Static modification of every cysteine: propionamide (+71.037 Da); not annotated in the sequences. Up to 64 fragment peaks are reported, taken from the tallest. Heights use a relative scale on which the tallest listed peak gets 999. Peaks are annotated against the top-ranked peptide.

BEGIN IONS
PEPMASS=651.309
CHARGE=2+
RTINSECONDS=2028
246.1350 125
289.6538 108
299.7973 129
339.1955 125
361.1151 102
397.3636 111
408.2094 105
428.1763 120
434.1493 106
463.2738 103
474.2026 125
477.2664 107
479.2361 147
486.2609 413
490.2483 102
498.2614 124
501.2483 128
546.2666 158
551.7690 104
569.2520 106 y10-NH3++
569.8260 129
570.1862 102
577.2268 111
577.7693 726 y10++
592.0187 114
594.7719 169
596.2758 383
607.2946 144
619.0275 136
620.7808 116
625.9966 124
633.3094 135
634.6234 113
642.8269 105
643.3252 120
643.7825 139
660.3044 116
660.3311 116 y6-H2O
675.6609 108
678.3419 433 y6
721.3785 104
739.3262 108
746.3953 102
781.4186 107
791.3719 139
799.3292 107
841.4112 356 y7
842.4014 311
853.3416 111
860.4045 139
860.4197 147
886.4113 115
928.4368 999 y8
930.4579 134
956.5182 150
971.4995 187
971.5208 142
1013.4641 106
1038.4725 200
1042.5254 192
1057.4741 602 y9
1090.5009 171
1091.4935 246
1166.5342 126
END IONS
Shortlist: {"FPESYTTEATR": 0.99}
Modifications: none; Share of listed intensity explained: 29%; Backbone bonds with an ion: 5 of 10; Neutral mass: 1300.603 Da; Residues the ladder does not order: T6-R11

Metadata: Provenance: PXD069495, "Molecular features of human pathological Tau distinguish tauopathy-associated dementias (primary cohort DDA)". Biological source: Homo sapiens. Recorded for this sample: material: cerebral cortex; clinical group: Alzheimer disease; extract: sarkosyl-insoluble fraction. Protein digestion was performed with trypsin. Acquired on timsTOF Pro.